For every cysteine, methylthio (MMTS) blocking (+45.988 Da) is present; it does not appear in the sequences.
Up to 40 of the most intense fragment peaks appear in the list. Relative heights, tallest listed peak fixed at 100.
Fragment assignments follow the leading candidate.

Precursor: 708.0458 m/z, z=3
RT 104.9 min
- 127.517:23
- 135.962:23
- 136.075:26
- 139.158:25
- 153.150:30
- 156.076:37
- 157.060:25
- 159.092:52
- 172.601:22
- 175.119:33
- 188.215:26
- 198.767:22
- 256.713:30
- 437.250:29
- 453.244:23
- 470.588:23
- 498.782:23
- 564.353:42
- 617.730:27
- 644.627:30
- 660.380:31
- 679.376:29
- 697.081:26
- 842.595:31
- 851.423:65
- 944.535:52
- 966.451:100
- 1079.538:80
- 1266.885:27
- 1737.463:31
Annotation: immonium Y at 136.08 | y1+ at 175.12 | b8++ at 437.25 | internal PAVNA at 453.24 | y4+ at 564.35 | b6+ at 660.38 | y5+ at 679.38 | y7+ at 851.42 | b9+ at 944.54 | y8+ at 966.45 | y9+ at 1079.54
Top candidate: LHQLPAVNAVIDGDDIIYR [99%]
PTMs: none
Calculated monoisotopic mass: 2121.1219 Da
Error: -3.0 ppm
Cleavages seen: 9 of 18
Cleavage: one end was not made by the enzyme
Residues whose order the peaks leave open: L1-A6, V7-N8, G13-D14, I16-Y18

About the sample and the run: The sample material stems from Marchantia polymorpha. The protease used was trypsin. The peptide ions were fragmented by HCD; the mass spectrometer was Orbitrap Exploris 480.